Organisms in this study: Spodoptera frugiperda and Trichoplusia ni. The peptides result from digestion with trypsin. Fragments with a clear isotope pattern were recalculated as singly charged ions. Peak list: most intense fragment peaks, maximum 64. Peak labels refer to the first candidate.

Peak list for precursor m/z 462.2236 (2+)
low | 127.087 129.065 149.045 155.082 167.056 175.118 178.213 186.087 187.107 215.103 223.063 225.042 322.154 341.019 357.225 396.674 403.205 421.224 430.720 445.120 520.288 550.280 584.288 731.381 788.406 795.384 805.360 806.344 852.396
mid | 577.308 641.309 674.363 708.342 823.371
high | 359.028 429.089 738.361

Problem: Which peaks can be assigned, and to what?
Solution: y1 at 175.118, y2 at 322.154, y3 at 421.224, y4 at 584.288, y5 at 641.309, y6 at 738.361, y7 at 795.384, y8 at 852.396, b2 at 129.065, b3 at 186.087, y3-CH4SO at 357.225, y4-CH4SO at 520.288, y5-CH4SO at 577.308, y6-CH4SO at 674.363, y7-CH4SO at 731.381, y8-CH4SO at 788.406

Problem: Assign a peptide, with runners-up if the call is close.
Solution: AGGPGYVM[Oxidation]R
Reliability: confident, 99%

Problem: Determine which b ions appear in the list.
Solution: b2 and b3.

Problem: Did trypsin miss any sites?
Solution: No missed cleavages.

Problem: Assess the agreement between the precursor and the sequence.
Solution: That is an error of -0.5 ppm, since the calculated m/z is 462.2238.

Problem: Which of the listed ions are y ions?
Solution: y1, y2, y3, y4, y5, y6, y7 and y8.